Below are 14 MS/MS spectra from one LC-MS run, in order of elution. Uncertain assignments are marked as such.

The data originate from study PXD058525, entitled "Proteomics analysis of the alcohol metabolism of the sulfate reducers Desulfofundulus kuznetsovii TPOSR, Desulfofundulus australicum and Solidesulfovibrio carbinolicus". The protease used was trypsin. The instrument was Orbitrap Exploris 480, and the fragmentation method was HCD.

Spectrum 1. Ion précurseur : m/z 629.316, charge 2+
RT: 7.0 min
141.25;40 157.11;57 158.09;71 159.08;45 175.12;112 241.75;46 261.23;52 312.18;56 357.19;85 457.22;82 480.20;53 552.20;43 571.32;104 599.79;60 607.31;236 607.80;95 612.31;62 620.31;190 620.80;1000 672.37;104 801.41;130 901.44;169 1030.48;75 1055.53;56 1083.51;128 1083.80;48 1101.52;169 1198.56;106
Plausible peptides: {"RAETLTED(-h2o)GQR": "highly likely"}
Share of listed intensity explained: 71%
Protein: YfdX protein (C3Y92_06060, A0A4P6HNT1)
Protein positions: 217-227
Neutral mass: 1256.617 Da
Identified fragments:
141.25;40(?) 157.11;57(y1-H2O) 158.09;71(y1-NH3) 159.08;45(?) 175.12;112(y1) 241.75;46(?) 261.23;52(?) 312.18;56(?) 357.19;85(b3) 457.22;82(y4) 480.20;53(?) 552.20;43(?) 571.32;104(b5) 599.79;60(?) 607.31;236(?) 607.80;95(?) 612.31;62(?) 620.31;190(p-H2O^2) 620.80;1000(p-NH3^2) 672.37;104(b6) 801.41;130(b7) 901.44;169(y8) 1030.48;75(y9) 1055.53;56(?) 1083.51;128(b10) 1083.80;48(?) 1101.52;169(y10) 1198.56;106(?)

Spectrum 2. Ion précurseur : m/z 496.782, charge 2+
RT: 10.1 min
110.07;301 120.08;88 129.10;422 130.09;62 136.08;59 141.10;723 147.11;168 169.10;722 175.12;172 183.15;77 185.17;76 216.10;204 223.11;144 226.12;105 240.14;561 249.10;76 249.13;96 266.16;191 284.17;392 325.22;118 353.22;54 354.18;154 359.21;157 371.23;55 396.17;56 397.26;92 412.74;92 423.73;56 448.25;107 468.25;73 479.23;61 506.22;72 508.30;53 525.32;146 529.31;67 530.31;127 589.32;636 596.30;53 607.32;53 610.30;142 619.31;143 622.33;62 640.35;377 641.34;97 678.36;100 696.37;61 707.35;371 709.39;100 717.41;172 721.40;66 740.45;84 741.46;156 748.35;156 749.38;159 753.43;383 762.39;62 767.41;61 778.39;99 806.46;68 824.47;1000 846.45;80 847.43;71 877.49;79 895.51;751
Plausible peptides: {"PAAIDQLHK": "almost certain"}
Share of listed intensity explained: 62%
Protein: Signal recognition particle protein (ffh, A0A4P6HYX9)
Protein positions: 141-149
Neutral mass: 991.549 Da
Identified fragments:
110.07;301(immonium H) 120.08;88(?) 129.10;422(y1-H2O) 130.09;62(y1-NH3) 136.08;59(?) 141.10;723(a2) 147.11;168(y1) 169.10;722(b2) 175.12;172(?) 183.15;77(?) 185.17;76(?) 216.10;204(?) 223.11;144(?) 226.12;105(?) 240.14;561(b3) 249.10;76(?) 249.13;96(?) 266.16;191(y2-H2O) 284.17;392(y2) 325.22;118(a4) 353.22;54(b4) 354.18;154(?) 359.21;157(?) 371.23;55(?) 396.17;56(?) 397.26;92(y3) 412.74;92(y7^2) 423.73;56(b8^2) 448.25;107(y8^2) 468.25;73(b5) 479.23;61(?) 506.22;72(?) 508.30;53(y4-NH3) 525.32;146(y4) 529.31;67(?) 530.31;127(?) 589.32;636(?) 596.30;53(b6) 607.32;53(?) 610.30;142(?) 619.31;143(?) 622.33;62(y5-H2O) 640.35;377(y5) 641.34;97(?) 678.36;100(?) 696.37;61(?) 707.35;371(?) 709.39;100(b7) 717.41;172(?) 721.40;66(?) 740.45;84(?) 741.46;156(?) 748.35;156(?) 749.38;159(?) 753.43;383(y6) 762.39;62(?) 767.41;61(?) 778.39;99(?) 806.46;68(y7-H2O) 824.47;1000(y7) 846.45;80(b8) 847.43;71(?) 877.49;79(y8-H2O) 895.51;751(y8)

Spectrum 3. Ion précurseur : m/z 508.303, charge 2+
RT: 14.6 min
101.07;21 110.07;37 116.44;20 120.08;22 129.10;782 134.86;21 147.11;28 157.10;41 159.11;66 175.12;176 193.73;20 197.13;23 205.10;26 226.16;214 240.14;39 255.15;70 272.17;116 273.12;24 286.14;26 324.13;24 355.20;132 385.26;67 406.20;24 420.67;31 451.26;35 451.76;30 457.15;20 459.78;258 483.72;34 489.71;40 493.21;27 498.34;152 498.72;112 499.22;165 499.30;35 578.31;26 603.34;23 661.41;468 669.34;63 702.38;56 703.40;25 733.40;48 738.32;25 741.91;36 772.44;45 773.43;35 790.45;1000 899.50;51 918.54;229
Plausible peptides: {"PKEYLIPR": "almost certain"}
Share of listed intensity explained: 59%
Protein: DNA-directed RNA polymerase subunit beta' (rpoC, A0A4P6HIE3)
Protein positions: 1174-1181
Neutral mass: 1014.591 Da
Peptide ends: one end was not made by the enzyme
Identified fragments:
101.07;21(?) 110.07;37(?) 116.44;20(?) 120.08;22(?) 129.10;782(?) 134.86;21(?) 147.11;28(?) 157.10;41(?) 159.11;66(?) 175.12;176(y1) 193.73;20(?) 197.13;23(?) 205.10;26(?) 226.16;214(b2) 240.14;39(?) 255.15;70(y2-NH3) 272.17;116(y2) 273.12;24(?) 286.14;26(?) 324.13;24(?) 355.20;132(b3) 385.26;67(y3) 406.20;24(int(EYL)) 420.67;31(?) 451.26;35(y7-NH3^2) 451.76;30(?) 457.15;20(?) 459.78;258(y7^2) 483.72;34(?) 489.71;40(?) 493.21;27(?) 498.34;152(y4) 498.72;112(?) 499.22;165(?) 499.30;35(p-H2O^2) 578.31;26(?) 603.34;23(?) 661.41;468(y5) 669.34;63(?) 702.38;56(?) 703.40;25(?) 733.40;48(?) 738.32;25(?) 741.91;36(?) 772.44;45(y6-H2O) 773.43;35(?) 790.45;1000(y6) 899.50;51(?) 918.54;229(y7)

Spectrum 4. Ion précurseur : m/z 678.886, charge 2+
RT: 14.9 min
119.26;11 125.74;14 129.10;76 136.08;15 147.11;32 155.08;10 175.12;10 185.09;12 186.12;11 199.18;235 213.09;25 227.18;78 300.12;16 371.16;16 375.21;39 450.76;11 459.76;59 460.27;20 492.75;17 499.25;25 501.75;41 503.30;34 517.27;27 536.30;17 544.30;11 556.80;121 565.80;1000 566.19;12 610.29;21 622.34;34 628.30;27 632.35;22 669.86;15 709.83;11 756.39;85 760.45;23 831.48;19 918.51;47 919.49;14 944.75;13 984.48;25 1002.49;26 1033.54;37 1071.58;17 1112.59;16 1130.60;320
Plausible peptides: {"IIPDSAKEKPMK": "almost certain"}
Share of listed intensity explained: 85%
Protein: Co-chaperonin GroES (groES, A0A4P6HPJ2)
Protein positions: 26-37
Neutral mass: 1355.757 Da
Peptide ends: one end was not made by the enzyme
Identified fragments:
119.26;11(?) 125.74;14(?) 129.10;76(y1-H2O) 136.08;15(?) 147.11;32(y1) 155.08;10(?) 175.12;10(?) 185.09;12(int(PD-CO)) 186.12;11(?) 199.18;235(a2) 213.09;25(int(PD)) 227.18;78(b2) 300.12;16(int(PDS)) 371.16;16(int(PDSA)) 375.21;39(y3) 450.76;11(y8-H2O^2) 459.76;59(y8^2) 460.27;20(?) 492.75;17(?) 499.25;25(int(PDSAK)) 501.75;41(?) 503.30;34(y4) 517.27;27(y9^2) 536.30;17(?) 544.30;11(?) 556.80;121(y10-H2O^2) 565.80;1000(y10^2) 566.19;12(?) 610.29;21(?) 622.34;34(y11^2) 628.30;27(int(PDSAKE)) 632.35;22(y5) 669.86;15(?) 709.83;11(?) 756.39;85(?) 760.45;23(y6) 831.48;19(y7) 918.51;47(y8) 919.49;14(?) 944.75;13(?) 984.48;25(?) 1002.49;26(?) 1033.54;37(y9) 1071.58;17(?) 1112.59;16(y10-H2O) 1130.60;320(y10)

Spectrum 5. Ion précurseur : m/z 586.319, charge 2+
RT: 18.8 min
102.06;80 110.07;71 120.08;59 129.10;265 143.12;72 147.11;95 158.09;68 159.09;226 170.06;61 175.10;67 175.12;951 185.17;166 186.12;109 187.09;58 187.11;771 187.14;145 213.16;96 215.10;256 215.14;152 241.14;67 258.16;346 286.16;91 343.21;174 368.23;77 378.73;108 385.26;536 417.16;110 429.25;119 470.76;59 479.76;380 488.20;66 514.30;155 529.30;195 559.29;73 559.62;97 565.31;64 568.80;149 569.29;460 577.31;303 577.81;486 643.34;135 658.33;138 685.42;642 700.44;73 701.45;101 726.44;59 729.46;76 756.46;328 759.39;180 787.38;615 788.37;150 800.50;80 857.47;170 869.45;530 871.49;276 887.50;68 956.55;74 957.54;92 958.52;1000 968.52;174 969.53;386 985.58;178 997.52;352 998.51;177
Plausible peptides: {"WVSREEPIR": "almost certain"}
Share of listed intensity explained: 40%
Protein: Pyridine nucleotide-disulfide oxidoreductase (C3Y92_19830, A0A4P6HQF6)
Protein positions: 52-60
Neutral mass: 1170.623 Da
Peptide ends: one end was not made by the enzyme
Identified fragments:
102.06;80(immonium E) 110.07;71(?) 120.08;59(?) 129.10;265(?) 143.12;72(?) 147.11;95(?) 158.09;68(y1-NH3) 159.09;226(immonium W) 170.06;61(?) 175.10;67(?) 175.12;951(y1) 185.17;166(?) 186.12;109(?) 187.09;58(?) 187.11;771(?) 187.14;145(?) 213.16;96(?) 215.10;256(?) 215.14;152(?) 241.14;67(?) 258.16;346(a2) 286.16;91(b2) 343.21;174(int(VSR)) 368.23;77(y3-NH3) 378.73;108(?) 385.26;536(y3) 417.16;110(?) 429.25;119(?) 470.76;59(?) 479.76;380(?) 488.20;66(?) 514.30;155(y4) 529.30;195(?) 559.29;73(?) 559.62;97(?) 565.31;64(?) 568.80;149(?) 569.29;460(?) 577.31;303(p-H2O^2) 577.81;486(p-NH3^2) 643.34;135(y5) 658.33;138(b5) 685.42;642(?) 700.44;73(?) 701.45;101(?) 726.44;59(?) 729.46;76(?) 756.46;328(?) 759.39;180(a6) 787.38;615(b6) 788.37;150(?) 800.50;80(?) 857.47;170(?) 869.45;530(y7-NH3) 871.49;276(?) 887.50;68(?) 956.55;74(?) 957.54;92(?) 958.52;1000(?) 968.52;174(y8-NH3) 969.53;386(?) 985.58;178(?) 997.52;352(b8) 998.51;177(?)

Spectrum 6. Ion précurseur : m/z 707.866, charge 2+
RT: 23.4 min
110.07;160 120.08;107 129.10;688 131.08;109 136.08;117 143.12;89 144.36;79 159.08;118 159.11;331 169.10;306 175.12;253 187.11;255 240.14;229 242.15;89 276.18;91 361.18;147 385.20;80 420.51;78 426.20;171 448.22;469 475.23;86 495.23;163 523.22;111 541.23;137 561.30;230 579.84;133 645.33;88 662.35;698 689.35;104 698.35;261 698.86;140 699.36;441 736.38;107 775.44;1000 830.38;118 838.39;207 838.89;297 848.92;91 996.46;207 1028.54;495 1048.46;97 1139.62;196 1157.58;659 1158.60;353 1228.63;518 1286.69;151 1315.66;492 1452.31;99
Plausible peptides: {"VSAEN(-nh3)GVLTISGER": "more likely than not"}
Neutral mass: 1413.717 Da
Identified fragments:
110.07;160(?) 120.08;107(?) 129.10;688(?) 131.08;109(int(SA-CO)) 136.08;117(?) 143.12;89(?) 144.36;79(?) 159.08;118(int(SA)) 159.11;331(a2) 169.10;306(b2-H2O) 175.12;253(y1) 187.11;255(b2) 240.14;229(b3-H2O) 242.15;89(?) 276.18;91(?) 361.18;147(y3) 385.20;80(?) 420.51;78(?) 426.20;171(?) 448.22;469(y4) 475.23;86(?) 495.23;163(?) 523.22;111(b6-H2O) 541.23;137(b6) 561.30;230(y5) 579.84;133(?) 645.33;88(y6-NH3) 662.35;698(y6) 689.35;104(?) 698.35;261(?) 698.86;140(p-H2O^2) 699.36;441(?) 736.38;107(?) 775.44;1000(y7) 830.38;118(?) 838.39;207(?) 838.89;297(?) 848.92;91(?) 996.46;207(?) 1028.54;495(y10) 1048.46;97(?) 1139.62;196(?) 1157.58;659(y11) 1158.60;353(?) 1228.63;518(y12) 1286.69;151(?) 1315.66;492(y13) 1452.31;99(?)

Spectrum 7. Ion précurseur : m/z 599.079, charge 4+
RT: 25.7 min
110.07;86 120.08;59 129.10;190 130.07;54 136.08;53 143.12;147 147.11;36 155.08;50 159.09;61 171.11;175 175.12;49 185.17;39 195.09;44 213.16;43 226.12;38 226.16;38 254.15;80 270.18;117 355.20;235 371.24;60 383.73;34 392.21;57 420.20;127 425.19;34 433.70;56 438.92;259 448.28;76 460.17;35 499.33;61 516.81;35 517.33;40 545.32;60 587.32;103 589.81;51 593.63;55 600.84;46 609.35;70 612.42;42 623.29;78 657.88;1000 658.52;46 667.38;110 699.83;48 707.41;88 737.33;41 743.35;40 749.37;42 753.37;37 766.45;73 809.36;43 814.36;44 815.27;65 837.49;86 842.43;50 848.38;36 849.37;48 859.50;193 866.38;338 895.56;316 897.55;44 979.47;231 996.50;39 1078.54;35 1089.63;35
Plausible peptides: {"EVHEQWGIVPQGHPWLKPVR selected as M+1": "almost certain"}
Share of listed intensity explained: 66%
Protein: Hydrogenase (C3Y92_16515, A0A4P6HTH3)
Protein positions: 89-108
Neutral mass: 2392.287 Da (M+1 peak)
Identified fragments:
110.07;86(immonium H) 120.08;59(?) 129.10;190(?) 130.07;54(?) 136.08;53(?) 143.12;147(int(GI-CO)) 147.11;36(?) 155.08;50(?) 159.09;61(immonium W) 171.11;175(int(GI)) 175.12;49(y1) 185.17;39(int(IV-CO)) 195.09;44(int(GH)) 213.16;43(int(IV)) 226.12;38(int(PQ)) 226.16;38(int(KP)) 254.15;80(?) 270.18;117(int(GIV)) 355.20;235(?) 371.24;60(y3) 383.73;34(?) 392.21;57(?) 420.20;127(int(PQGH)) 425.19;34(b7-NH3^2) 433.70;56(b7^2) 438.92;259(y11^3) 448.28;76(y7^2) 460.17;35(?) 499.33;61(y4) 516.81;35(y8^2) 517.33;40(?) 545.32;60(y9^2) 587.32;103(?) 589.81;51(?) 593.63;55(?) 600.84;46(y10-NH3^2) 609.35;70(y10^2) 612.42;42(y5) 623.29;78(b5) 657.88;1000(y11^2) 658.52;46(?) 667.38;110(?) 699.83;48(?) 707.41;88(y12^2) 737.33;41(?) 743.35;40(?) 749.37;42(b13^2) 753.37;37(?) 766.45;73(?) 809.36;43(b6) 814.36;44(?) 815.27;65(?) 837.49;86(?) 842.43;50(?) 848.38;36(b7-H2O) 849.37;48(?) 859.50;193(?) 866.38;338(b7) 895.56;316(y7) 897.55;44(?) 979.47;231(b8) 996.50;39(?) 1078.54;35(b9) 1089.63;35(y9)

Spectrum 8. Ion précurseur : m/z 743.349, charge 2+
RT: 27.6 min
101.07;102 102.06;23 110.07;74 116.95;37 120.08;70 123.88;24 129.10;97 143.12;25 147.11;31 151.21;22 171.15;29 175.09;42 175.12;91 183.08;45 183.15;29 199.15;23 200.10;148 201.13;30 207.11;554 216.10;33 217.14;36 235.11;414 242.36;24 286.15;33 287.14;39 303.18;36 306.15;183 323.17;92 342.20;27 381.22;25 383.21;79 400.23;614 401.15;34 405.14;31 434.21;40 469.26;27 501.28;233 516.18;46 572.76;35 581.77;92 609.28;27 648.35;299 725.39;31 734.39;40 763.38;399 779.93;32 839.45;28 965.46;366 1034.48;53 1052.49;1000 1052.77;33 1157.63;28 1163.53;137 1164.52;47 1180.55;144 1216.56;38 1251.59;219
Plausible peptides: {"SFAQSW(ox)DFTPGAR": "highly likely"}
Share of listed intensity explained: 82%
Protein: WD40 repeat domain-containing protein (C3Y92_01870, A0A4P6HH29)
Protein positions: 2-14
Neutral mass: 1484.683 Da
Identified fragments:
101.07;102(immonium Q) 102.06;23(?) 110.07;74(?) 116.95;37(?) 120.08;70(immonium F) 123.88;24(?) 129.10;97(?) 143.12;25(?) 147.11;31(?) 151.21;22(?) 171.15;29(?) 175.09;42(?) 175.12;91(y1) 183.08;45(?) 183.15;29(?) 199.15;23(?) 200.10;148(int(AQ)) 201.13;30(?) 207.11;554(a2) 216.10;33(int(QS)) 217.14;36(?) 235.11;414(b2) 242.36;24(?) 286.15;33(y3-NH3) 287.14;39(int(AQS)) 303.18;36(y3) 306.15;183(b3) 323.17;92(?) 342.20;27(?) 381.22;25(?) 383.21;79(y4-NH3) 400.23;614(y4) 401.15;34(?) 405.14;31(int(SW(ox)D)) 434.21;40(b4) 469.26;27(?) 501.28;233(y5) 516.18;46(?) 572.76;35(?) 581.77;92(y10-H2O^2) 609.28;27(?) 648.35;299(y6) 725.39;31(?) 734.39;40(?) 763.38;399(y7) 779.93;32(?) 839.45;28(?) 965.46;366(y8) 1034.48;53(y9-H2O) 1052.49;1000(y9) 1052.77;33(?) 1157.63;28(?) 1163.53;137(y10-NH3) 1164.52;47(?) 1180.55;144(y10) 1216.56;38(?) 1251.59;219(y11)

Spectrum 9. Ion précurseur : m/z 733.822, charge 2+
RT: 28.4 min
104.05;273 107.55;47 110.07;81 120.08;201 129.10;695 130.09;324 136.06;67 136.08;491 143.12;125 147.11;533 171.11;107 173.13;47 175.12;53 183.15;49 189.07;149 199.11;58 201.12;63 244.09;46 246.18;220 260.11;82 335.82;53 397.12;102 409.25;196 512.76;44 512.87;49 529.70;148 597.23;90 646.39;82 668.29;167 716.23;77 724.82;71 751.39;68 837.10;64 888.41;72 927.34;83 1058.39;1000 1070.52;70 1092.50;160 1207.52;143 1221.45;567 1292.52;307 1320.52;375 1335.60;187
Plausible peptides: {"MGADGFDNLDYVK and a sodium ion in place of a proton (+21.982 Da), position not fixed by the fragments": "highly likely"}
Protein: Branched chain amino acid ABC transporter substrate-binding protein (C3Y92_10800, A0A4P6HKD2)
Protein positions: 258-270
Neutral mass: 1465.629 Da
Identified fragments:
104.05;273(immonium M) 107.55;47(?) 110.07;81(?) 120.08;201(immonium F) 129.10;695(y1-H2O) 130.09;324(y1-NH3) 136.06;67(?) 136.08;491(immonium Y) 143.12;125(?) 147.11;533(y1) 171.11;107(?) 173.13;47(?) 175.12;53(?) 183.15;49(?) 189.07;149(b2) 199.11;58(?) 201.12;63(?) 244.09;46(int(GAD)) 246.18;220(y2) 260.11;82(b3) 335.82;53(?) 397.12;102(?) 409.25;196(y3) 512.76;44(?) 512.87;49(?) 529.70;148(?) 597.23;90(?) 646.39;82(?) 668.29;167(y12^2) 716.23;77(b7) 724.82;71(p-H2O^2) 751.39;68(y6) 837.10;64(?) 888.41;72(y7) 927.34;83(?) 1058.39;1000(b10) 1070.52;70(?) 1092.50;160(y9) 1207.52;143(y10) 1221.45;567(b11) 1292.52;307(a12) 1320.52;375(b12) 1335.60;187(y12)

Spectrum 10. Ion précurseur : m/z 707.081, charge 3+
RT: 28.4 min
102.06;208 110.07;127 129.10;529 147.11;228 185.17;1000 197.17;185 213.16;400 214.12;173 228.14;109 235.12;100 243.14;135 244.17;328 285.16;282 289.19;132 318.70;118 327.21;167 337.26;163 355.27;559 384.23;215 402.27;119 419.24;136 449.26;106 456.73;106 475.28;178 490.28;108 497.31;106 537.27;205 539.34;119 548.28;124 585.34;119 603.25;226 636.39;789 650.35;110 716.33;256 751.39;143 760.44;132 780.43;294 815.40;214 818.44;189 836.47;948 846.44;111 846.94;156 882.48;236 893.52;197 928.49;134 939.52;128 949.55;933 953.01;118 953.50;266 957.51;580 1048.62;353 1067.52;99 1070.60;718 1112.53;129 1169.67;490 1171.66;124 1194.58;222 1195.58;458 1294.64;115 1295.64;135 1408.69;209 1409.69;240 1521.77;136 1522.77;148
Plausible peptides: {"KLIPGMTSELVIEAPHIAAK selected as M+1": "almost certain"}
Share of listed intensity explained: 58%
Protein: Sulfide/dihydroorotate dehydrogenase-like FAD/NAD-binding protein (C3Y92_04745, A0A4P6HHU1)
Protein positions: 10-29
Neutral mass: 2118.221 Da (M+1 peak)
Identified fragments:
102.06;208(immonium E) 110.07;127(immonium H) 129.10;529(y1-H2O) 147.11;228(y1) 185.17;1000(int(LV-CO)) 197.17;185(?) 213.16;400(int(LV)) 214.12;173(?) 228.14;109(?) 235.12;100(int(PH)) 243.14;135(int(EL)) 244.17;328(?) 285.16;282(?) 289.19;132(y3) 318.70;118(y6^2) 327.21;167(?) 337.26;163(b3-H2O) 355.27;559(b3) 384.23;215(?) 402.27;119(y4) 419.24;136(?) 449.26;106(?) 456.73;106(?) 475.28;178(y9^2) 490.28;108(int(PHIAA)) 497.31;106(?) 537.27;205(?) 539.34;119(?) 548.28;124(?) 585.34;119(b11^2) 603.25;226(int(PGMTSE)) 636.39;789(y6) 650.35;110(?) 716.33;256(?) 751.39;143(?) 760.44;132(?) 780.43;294(?) 815.40;214(?) 818.44;189(?) 836.47;948(y8) 846.44;111(?) 846.94;156(?) 882.48;236(y17^2) 893.52;197(?) 928.49;134(?) 939.52;128(?) 949.55;933(y9) 953.01;118(?) 953.50;266(?) 957.51;580(b9) 1048.62;353(y10) 1067.52;99(?) 1070.60;718(b10) 1112.53;129(?) 1169.67;490(b11) 1171.66;124(?) 1194.58;222(?) 1195.58;458(?) 1294.64;115(?) 1295.64;135(?) 1408.69;209(?) 1409.69;240(?) 1521.77;136(?) 1522.77;148(?)

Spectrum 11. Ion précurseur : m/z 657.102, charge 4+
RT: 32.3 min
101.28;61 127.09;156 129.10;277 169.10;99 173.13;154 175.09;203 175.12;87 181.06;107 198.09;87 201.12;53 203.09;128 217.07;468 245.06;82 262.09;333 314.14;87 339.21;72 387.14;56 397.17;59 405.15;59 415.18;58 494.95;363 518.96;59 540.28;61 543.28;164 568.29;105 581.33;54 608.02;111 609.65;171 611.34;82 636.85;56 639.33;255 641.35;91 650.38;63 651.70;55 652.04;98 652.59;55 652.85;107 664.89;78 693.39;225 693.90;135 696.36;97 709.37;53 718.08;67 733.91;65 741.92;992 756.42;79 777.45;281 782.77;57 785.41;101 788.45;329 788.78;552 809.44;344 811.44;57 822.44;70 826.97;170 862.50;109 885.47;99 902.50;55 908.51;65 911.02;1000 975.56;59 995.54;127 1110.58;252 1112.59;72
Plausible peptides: {"M(ox)NPDTTKPAVAPGSLEEALLEIRR selected as M+1": "highly likely"}
Share of listed intensity explained: 55%
Protein: Bifunctional chorismate mutase/prephenate dehydratase (C3Y92_17730, A0A4P6HPF5)
Protein positions: 1-24
Neutral mass: 2624.379 Da (M+1 peak)
Identified fragments:
101.28;61(?) 127.09;156(?) 129.10;277(?) 169.10;99(int(PA)) 173.13;154(int(SL-CO)) 175.09;203(?) 175.12;87(y1) 181.06;107(?) 198.09;87(b2-CH4SO) 201.12;53(int(SL)) 203.09;128(?) 217.07;468(?) 245.06;82(b2-NH3) 262.09;333(b2) 314.14;87(int(PDT)) 339.21;72(int(PAVA)) 387.14;56(?) 397.17;59(?) 405.15;59(?) 415.18;58(?) 494.95;363(y13^3) 518.96;59(?) 540.28;61(?) 543.28;164(int(PDTTK)) 568.29;105(?) 581.33;54(?) 608.02;111(?) 609.65;171(?) 611.34;82(?) 636.85;56(?) 639.33;255(?) 641.35;91(?) 650.38;63(y18^3) 651.70;55(?) 652.04;98(?) 652.59;55(p-NH3^4) 652.85;107(p-NH3^4 isotope) 664.89;78(y11^2) 693.39;225(y12^2) 693.90;135(?) 696.36;97(?) 709.37;53(?) 718.08;67(?) 733.91;65(?) 741.92;992(y13^2) 756.42;79(?) 777.45;281(y14^2) 782.77;57(?) 785.41;101(?) 788.45;329(y22^3) 788.78;552(y22^3 isotope) 809.44;344(?) 811.44;57(?) 822.44;70(?) 826.97;170(y15^2) 862.50;109(y16^2) 885.47;99(?) 902.50;55(y17-NH3^2) 908.51;65(?) 911.02;1000(y17^2) 975.56;59(?) 995.54;127(?) 1110.58;252(?) 1112.59;72(?)

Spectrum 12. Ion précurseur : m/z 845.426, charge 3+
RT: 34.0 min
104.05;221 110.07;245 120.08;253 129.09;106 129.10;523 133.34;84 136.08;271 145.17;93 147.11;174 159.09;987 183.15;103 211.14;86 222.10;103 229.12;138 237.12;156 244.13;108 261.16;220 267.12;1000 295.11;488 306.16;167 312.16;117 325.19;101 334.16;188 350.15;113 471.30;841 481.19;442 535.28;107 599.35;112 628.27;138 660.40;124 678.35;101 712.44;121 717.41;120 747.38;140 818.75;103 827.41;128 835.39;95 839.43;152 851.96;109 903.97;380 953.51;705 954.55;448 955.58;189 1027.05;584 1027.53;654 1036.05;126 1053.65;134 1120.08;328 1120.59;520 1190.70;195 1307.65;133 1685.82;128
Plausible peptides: {"MYWFVEEDDKHVLEIQPLNK selected as M+1": "almost certain"}
Share of listed intensity explained: 79%
Protein: Uncharacterized protein (C3Y92_05480, A0A4V0YQL5)
Protein positions: 45-64
Neutral mass: 2533.256 Da (M+1 peak)
Identified fragments:
104.05;221(immonium M) 110.07;245(immonium H) 120.08;253(immonium F) 129.09;106(?) 129.10;523(y1-H2O) 133.34;84(?) 136.08;271(immonium Y) 145.17;93(?) 147.11;174(y1) 159.09;987(immonium W) 183.15;103(int(PL-CO)) 211.14;86(int(PL)) 222.10;103(?) 229.12;138(int(VE)) 237.12;156(?) 244.13;108(y2-NH3) 261.16;220(y2) 267.12;1000(a2) 295.11;488(b2) 306.16;167(int(WF-CO)) 312.16;117(?) 325.19;101(int(PLN)) 334.16;188(int(WF)) 350.15;113(int(YW)) 471.30;841(y4) 481.19;442(b3) 535.28;107(?) 599.35;112(y5) 628.27;138(b4) 660.40;124(?) 678.35;101(?) 712.44;121(y6) 717.41;120(y12^2) 747.38;140(?) 818.75;103(?) 827.41;128(?) 835.39;95(?) 839.43;152(y14^2) 851.96;109(?) 903.97;380(y15^2) 953.51;705(y16^2) 954.55;448(y8) 955.58;189(?) 1027.05;584(y17^2) 1027.53;654(?) 1036.05;126(?) 1053.65;134(y9) 1120.08;328(y18^2) 1120.59;520(y18^2 isotope) 1190.70;195(y10) 1307.65;133(?) 1685.82;128(?)

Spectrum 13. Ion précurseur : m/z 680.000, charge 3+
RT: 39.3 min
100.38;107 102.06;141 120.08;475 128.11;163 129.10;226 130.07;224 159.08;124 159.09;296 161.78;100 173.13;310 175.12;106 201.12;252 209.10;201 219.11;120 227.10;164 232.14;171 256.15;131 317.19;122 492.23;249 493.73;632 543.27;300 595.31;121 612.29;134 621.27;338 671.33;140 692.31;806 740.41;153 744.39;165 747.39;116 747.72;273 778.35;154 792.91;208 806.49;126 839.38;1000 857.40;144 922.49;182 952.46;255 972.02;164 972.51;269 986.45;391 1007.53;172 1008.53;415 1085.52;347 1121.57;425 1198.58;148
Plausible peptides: {"AHPHIDWEVLFAEMEGR selected as M+1": "almost certain"}
Share of listed intensity explained: 56%
Protein: MBL fold hydrolase (C3Y92_09915, A0A4V0YQU5)
Protein positions: 479-495
Neutral mass: 2036.978 Da (M+1 peak)
Identified fragments:
100.38;107(?) 102.06;141(immonium E) 120.08;475(immonium F) 128.11;163(?) 129.10;226(?) 130.07;224(?) 159.08;124(?) 159.09;296(immonium W) 161.78;100(?) 173.13;310(?) 175.12;106(y1) 201.12;252(?) 209.10;201(b2) 219.11;120(int(FA)) 227.10;164(?) 232.14;171(y2) 256.15;131(?) 317.19;122(?) 492.23;249(y4) 493.73;632(b8^2) 543.27;300(b9^2) 595.31;121(?) 612.29;134(?) 621.27;338(y5) 671.33;140(b6) 692.31;806(y6) 740.41;153(?) 744.39;165(?) 747.39;116(?) 747.72;273(?) 778.35;154(int(PHIDWE)) 792.91;208(?) 806.49;126(?) 839.38;1000(y7) 857.40;144(b7) 922.49;182(?) 952.46;255(y8) 972.02;164(?) 972.51;269(?) 986.45;391(b8) 1007.53;172(?) 1008.53;415(?) 1085.52;347(b9) 1121.57;425(?) 1198.58;148(?)

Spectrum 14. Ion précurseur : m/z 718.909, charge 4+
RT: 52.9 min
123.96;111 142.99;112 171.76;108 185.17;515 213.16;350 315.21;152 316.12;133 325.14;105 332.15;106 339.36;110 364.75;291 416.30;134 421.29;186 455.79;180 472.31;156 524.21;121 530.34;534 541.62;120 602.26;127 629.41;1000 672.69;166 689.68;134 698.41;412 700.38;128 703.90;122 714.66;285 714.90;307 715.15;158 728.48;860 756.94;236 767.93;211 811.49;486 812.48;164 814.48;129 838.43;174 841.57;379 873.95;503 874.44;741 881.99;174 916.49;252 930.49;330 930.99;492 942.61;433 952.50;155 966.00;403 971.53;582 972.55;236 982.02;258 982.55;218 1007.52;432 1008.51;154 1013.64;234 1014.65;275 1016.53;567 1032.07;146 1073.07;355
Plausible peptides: {"MSRPLLIVAEDIEGEALATLVVNKLR, carrying a sodium ion in place of a proton (+21.982 Da) at an undetermined site": "highly likely"}
Protein: Chaperonin GroEL (groL, A0A4V0YRB5)
Protein positions: 243-268
Neutral mass: 2871.607 Da
Identified fragments:
123.96;111(?) 142.99;112(?) 171.76;108(?) 185.17;515(int(IV-CO)) 213.16;350(int(IV)) 315.21;152(y5^2) 316.12;133(int(EGE)) 325.14;105(?) 332.15;106(?) 339.36;110(?) 364.75;291(y6^2) 416.30;134(y3) 421.29;186(?) 455.79;180(b8^2) 472.31;156(?) 524.21;121(?) 530.34;534(y4) 541.62;120(?) 602.26;127(?) 629.41;1000(y5) 672.69;166(?) 689.68;134(?) 698.41;412(b6) 700.38;128(?) 703.90;122(?) 714.66;285(?) 714.90;307(?) 715.15;158(?) 728.48;860(y6) 756.94;236(y14^2) 767.93;211(?) 811.49;486(b7) 812.48;164(?) 814.48;129(?) 838.43;174(b15^2) 841.57;379(y7) 873.95;503(b16^2) 874.44;741(b16^2 isotope) 881.99;174(y16^2) 916.49;252(?) 930.49;330(b17^2) 930.99;492(b17^2 isotope) 942.61;433(y8) 952.50;155(?) 966.00;403(b18^2) 971.53;582(?) 972.55;236(?) 982.02;258(y18^2) 982.55;218(?) 1007.52;432(b19-H2O^2) 1008.51;154(?) 1013.64;234(y9) 1014.65;275(y9 isotope) 1016.53;567(b19^2) 1032.07;146(?) 1073.07;355(b20^2)